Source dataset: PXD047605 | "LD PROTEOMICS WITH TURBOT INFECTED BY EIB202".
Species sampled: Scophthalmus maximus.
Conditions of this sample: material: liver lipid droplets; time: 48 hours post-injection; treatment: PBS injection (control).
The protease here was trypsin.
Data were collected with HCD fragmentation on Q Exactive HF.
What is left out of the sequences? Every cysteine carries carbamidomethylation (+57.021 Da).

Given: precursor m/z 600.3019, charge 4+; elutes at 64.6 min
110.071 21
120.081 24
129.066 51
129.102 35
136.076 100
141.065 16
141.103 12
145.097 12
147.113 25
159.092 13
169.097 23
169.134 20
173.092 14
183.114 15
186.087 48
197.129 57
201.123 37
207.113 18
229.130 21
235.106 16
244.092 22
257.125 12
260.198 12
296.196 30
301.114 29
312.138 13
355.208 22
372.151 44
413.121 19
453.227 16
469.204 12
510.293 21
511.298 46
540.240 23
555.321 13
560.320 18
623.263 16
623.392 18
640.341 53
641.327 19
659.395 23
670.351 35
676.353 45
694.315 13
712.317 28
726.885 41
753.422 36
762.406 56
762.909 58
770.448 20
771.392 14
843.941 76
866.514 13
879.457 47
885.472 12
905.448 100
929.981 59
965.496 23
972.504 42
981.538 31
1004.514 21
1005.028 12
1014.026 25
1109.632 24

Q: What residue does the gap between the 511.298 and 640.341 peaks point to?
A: Spacing 129.043 -> glutamate (E), residue mass 129.043.

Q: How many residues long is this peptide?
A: The peptide has 24 residues.

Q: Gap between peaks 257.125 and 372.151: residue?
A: For a gap of 115.026, the match is aspartate (D), with residue mass 115.027.

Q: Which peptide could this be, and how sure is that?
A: AGGADPATAYADEVKDIIEGVHAK [high, 99%]

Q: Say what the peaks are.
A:
mz,ion
136.076,immonium Y
843.941,y15^2
929.981,y17^2
762.909,y14^2+i
762.406,y14^2
640.341,y6
129.066,b2
186.087,b3
879.457,y16^2
511.298,y5
676.353,y19^3
372.151,b5
726.885,y13^2
201.123,y2-17
753.422,y7
129.102,y1-18
981.538,y9
301.114,internal GGAD
1014.026,y19^2
147.113,y1
1109.632,y10
540.240,b7
169.097,internal PA
965.496,y18^2
355.208,y3
244.092,internal GAD
110.071,immonium H
229.130,a4
207.113,internal AY-28
235.106,internal AY
173.092,internal AT
694.315,b9-18
866.514,y8
555.321,y10^2
145.097,internal AT-28
469.204,b6
257.125,b4
1005.028,y19-18^2
141.103,internal PA-28
Probable co-eluting peptide: EVSDFLSYLK (2+, m/z 600.81): y2 260.198, y4 510.293, y6 770.448, y7 885.472, y8 972.504